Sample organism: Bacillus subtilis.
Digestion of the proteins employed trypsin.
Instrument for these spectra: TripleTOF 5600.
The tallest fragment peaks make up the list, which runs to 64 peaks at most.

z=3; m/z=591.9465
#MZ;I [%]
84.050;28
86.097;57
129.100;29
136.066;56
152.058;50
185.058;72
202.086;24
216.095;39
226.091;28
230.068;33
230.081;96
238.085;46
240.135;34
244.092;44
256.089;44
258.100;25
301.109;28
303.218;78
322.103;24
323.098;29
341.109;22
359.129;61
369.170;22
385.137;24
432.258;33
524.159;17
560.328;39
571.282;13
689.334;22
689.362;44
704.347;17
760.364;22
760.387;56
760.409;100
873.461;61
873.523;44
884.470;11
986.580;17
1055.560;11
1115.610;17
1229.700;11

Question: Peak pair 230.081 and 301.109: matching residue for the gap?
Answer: For a gap of 71.028, the match is alanine (A), with residue mass 71.037.

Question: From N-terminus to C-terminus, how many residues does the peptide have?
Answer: 15 amino acid residues.

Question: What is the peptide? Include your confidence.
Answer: DNAEDNEIIAEQEKR [0.99]

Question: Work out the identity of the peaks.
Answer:
ion	m/z
imm(L/I)	86.097
a2	202.086
b2	230.081
b3	301.109
y2	303.218
y3	432.258
y5	689.362
y6	760.387
y8	986.580
y9	1115.610

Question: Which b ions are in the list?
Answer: b2 and b3.

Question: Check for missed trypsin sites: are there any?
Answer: 1: after K14.

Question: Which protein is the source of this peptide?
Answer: Uncharacterized membrane protein YubF (yubF, O32082), residues 65 to 79.